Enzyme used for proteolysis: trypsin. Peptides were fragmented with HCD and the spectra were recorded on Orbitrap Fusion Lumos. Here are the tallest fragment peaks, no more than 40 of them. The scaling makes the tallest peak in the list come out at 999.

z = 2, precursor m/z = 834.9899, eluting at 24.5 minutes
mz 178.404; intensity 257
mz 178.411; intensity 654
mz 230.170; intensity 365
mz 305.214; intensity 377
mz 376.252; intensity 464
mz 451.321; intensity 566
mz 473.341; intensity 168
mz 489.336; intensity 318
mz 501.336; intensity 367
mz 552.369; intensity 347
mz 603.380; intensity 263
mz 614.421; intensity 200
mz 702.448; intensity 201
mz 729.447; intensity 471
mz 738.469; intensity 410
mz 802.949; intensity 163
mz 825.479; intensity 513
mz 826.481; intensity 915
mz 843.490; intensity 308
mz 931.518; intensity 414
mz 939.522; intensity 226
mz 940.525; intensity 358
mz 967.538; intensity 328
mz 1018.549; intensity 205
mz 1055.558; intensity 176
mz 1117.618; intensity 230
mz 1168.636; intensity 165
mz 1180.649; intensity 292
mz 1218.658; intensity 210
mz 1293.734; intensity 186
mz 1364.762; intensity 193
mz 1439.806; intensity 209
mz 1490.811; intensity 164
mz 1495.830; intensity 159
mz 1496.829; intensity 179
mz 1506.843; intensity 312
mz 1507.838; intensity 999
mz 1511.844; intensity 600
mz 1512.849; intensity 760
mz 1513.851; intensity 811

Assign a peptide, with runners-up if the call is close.
(+304.21)-AINVNDSVTK(+304.21)
Assignment confidence: 0.99

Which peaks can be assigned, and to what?
305.21 whole tag | 376.25 b1 | 451.32 y1 | 489.34 b2 | 552.37 y2 | 603.38 b3 | 702.45 b4 | 738.47 y4 | 826.48 prec-NH3^2+ | 931.52 b6 | 967.54 y6 | 1018.55 b7 | 1117.62 b8 | 1180.65 y8 | 1218.66 b9 | 1293.73 y9

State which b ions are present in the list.
b1, b2, b3, b4, b6, b7, b8 and b9.

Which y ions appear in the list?
y1, y2, y4, y6, y8 and y9.

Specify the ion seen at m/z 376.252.
The annotation at m/z 376.252 is b1, which stands for the first residue (A), charge 1+.

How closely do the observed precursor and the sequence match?
The mass error is -3.0 ppm, as the calculated m/z is 834.9924.